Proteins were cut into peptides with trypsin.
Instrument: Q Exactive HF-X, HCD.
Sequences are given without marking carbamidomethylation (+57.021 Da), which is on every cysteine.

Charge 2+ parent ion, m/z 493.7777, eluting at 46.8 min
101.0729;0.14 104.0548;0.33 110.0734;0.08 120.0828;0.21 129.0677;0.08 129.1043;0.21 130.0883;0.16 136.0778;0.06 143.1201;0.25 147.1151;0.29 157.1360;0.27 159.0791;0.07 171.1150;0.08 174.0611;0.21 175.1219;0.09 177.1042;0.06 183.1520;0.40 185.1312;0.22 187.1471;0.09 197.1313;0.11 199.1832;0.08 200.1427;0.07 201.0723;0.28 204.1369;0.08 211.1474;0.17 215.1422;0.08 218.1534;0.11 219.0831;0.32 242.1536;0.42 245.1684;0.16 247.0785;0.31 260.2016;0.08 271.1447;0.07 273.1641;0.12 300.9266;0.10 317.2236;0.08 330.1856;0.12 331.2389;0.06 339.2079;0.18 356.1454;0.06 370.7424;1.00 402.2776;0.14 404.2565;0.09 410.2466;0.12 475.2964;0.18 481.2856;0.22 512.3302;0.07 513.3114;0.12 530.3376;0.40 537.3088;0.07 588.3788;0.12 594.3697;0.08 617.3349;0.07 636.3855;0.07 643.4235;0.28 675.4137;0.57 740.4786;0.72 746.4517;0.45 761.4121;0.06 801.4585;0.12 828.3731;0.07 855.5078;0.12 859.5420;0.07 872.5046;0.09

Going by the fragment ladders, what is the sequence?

The 2+ precursor ion, m/z 493.7777, has neutral mass 985.541 Da.

Reading from the C-terminal end, the y series starts at water plus a proton (19.018):
y1 147.1151: +128.0973 = K
y2 260.2016: +113.0865 = L/I
y3 331.2389: +71.0373 = A
y4 402.2776: +71.0387 = A
y5 530.3376: +128.0600 = Q
y6 643.4235: +113.0859 = L/I
y7 740.4786: +97.0551 = P
y8 855.5078: +115.0292 = D
The last y ion falls 131.04 short of MH+, which corresponds to M

So the match is MDPIQAALK, and its mass works out to 985.527 Da. Telling L from I takes more than these masses.

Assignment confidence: confident, 99%
Peak annotations:
101.07  Q immonium
104.05  M immonium
129.10  y1-H2O
130.09  y1-NH3
147.12  y1
219.08  a2
247.08  b2
260.20  y2
271.14  internal QAA
331.24  y3
339.21  internal PIQ
370.74  y7(2+)
402.28  y4
410.25  internal PIQA
481.29  internal PIQAA
513.31  y5-NH3
530.34  y5
594.37  internal PIQAAL
643.42  y6
740.48  y7
855.51  y8
Another precursor seems to contribute: GALASLASVAK, 2+, precursor 494.30. Ions: b2 129.07, y2 218.15, b3 242.15, y3 317.22, y4 404.26, y5 475.30, y6 588.38, y7 675.41, y8 746.45, y9 859.54